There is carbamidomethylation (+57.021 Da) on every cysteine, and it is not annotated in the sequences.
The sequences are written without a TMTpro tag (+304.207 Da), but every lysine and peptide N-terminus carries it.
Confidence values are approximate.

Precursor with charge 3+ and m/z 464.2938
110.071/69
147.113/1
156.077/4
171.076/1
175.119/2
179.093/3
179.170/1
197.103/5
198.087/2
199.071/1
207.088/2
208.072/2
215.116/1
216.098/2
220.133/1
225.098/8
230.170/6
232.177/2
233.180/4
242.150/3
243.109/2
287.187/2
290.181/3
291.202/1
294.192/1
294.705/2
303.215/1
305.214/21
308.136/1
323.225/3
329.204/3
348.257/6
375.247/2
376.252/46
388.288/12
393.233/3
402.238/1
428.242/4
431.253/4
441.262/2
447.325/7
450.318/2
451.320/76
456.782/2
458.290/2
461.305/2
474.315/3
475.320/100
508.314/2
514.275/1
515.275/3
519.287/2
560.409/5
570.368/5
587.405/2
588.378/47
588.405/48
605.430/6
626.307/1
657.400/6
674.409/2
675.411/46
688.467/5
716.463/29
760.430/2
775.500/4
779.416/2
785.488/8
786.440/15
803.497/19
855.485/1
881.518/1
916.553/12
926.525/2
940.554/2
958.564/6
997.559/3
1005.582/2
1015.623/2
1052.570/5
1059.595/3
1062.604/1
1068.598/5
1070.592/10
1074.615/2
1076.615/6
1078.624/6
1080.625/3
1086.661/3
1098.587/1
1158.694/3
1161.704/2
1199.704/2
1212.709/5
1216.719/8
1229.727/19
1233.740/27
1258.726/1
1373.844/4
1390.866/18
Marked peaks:
451.320	y1+ +K
588.378	y2+ +H
675.411	y3+ +S
402.238	y4++ +Q
916.553	y5+ +L
1015.623	y6+ +V
508.314	y6++
376.252	b1+ +A
475.320	b2+ +V
588.405	b3+ +L
716.463	b4+ +Q
803.497	b5+ +S
940.554	b6+ +H
570.368	y2-H2O+
657.400	y3-H2O+
329.204	y3-H2O++
786.440	y4-NH3+
393.233	y4-H2O++
785.488	b5-H2O+
348.257	a1+
447.325	a2+
560.409	a3+
688.467	a4+
775.500	a5+
458.290	precursor-H2O+++
1390.866	precursor+
197.103	int. SH-CO
198.087	int. QS-H2O
207.088	int. SH-H2O
216.098	int. QS
225.098	int. SH
242.150	int. LQ
110.071	H immonium
305.214	whole tag
Candidates, best first:
  AVLQSHK - 99%
Mods: only the fixed ones
Formula: C50[13C]14H109N13[15N]4O16
Calculated mass: 1389.8589 Da
Precursor error: +0.5 ppm
Matched intensity: 73%
Bonds covered: 6 of 6
Protein match: Tudor domain-containing protein 7 (Tdrd7, Q9R1R4)
Organism: Rattus norvegicus
Observed mass: 1389.860 Da
Order not shown by the fragments: none

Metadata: The sample derives from Rattus norvegicus. Peptides were produced with trypsin as the protease. Acquired on Q Exactive HF.